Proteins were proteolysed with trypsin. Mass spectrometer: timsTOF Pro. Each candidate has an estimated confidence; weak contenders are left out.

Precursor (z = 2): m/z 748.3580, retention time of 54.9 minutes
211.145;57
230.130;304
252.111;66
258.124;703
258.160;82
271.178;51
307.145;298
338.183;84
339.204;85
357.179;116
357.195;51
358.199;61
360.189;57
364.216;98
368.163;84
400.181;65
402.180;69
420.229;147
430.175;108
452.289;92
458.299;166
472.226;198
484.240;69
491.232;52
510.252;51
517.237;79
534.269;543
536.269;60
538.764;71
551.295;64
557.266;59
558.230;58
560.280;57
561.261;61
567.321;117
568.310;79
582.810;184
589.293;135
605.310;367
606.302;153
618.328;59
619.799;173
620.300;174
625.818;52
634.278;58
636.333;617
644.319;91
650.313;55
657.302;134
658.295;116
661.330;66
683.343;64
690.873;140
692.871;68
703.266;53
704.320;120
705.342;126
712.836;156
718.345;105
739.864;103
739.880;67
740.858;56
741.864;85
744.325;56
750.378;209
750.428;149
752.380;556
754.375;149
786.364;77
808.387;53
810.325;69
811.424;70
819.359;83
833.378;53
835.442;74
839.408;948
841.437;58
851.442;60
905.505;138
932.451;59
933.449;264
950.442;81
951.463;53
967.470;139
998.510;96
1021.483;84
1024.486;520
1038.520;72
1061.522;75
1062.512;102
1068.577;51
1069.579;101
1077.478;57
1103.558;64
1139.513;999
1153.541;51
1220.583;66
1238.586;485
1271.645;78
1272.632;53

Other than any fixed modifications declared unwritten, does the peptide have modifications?
Yes, as follows: carbamidomethylation on C12.

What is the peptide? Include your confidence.
AWVDGQSFANIC(+57.02)K [99%]

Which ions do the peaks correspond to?
a2 (230.130) | b2 (258.124) | y2 (307.145) | b3 (357.195) | internal VDGQ (400.181) | y3 (420.229) | b4 (472.226) | y8 2+ (484.240) | y4-NH3 (517.237) | y4 (534.269) | y10-H2O 2+ (561.261) | y5 (605.310) | y11 2+ (619.799) | y11 2+ iso1 (620.300) | b6 (657.302) | y12-NH3 2+ (704.320) | y12 2+ (712.836) | b7 (744.325) | y6 (752.380) | y7 (839.408) | y8-NH3 (950.442) | y8 (967.470) | y9 (1024.486) | y10 (1139.513) | y11-H2O (1220.583) | y11 (1238.586)

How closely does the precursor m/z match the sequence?
Calculation gives m/z 748.3536, hence an error of +5.9 ppm.

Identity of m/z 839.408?
The annotation at m/z 839.408 is y7, which stands for the last 7 residues (SFANICK), charge 1+.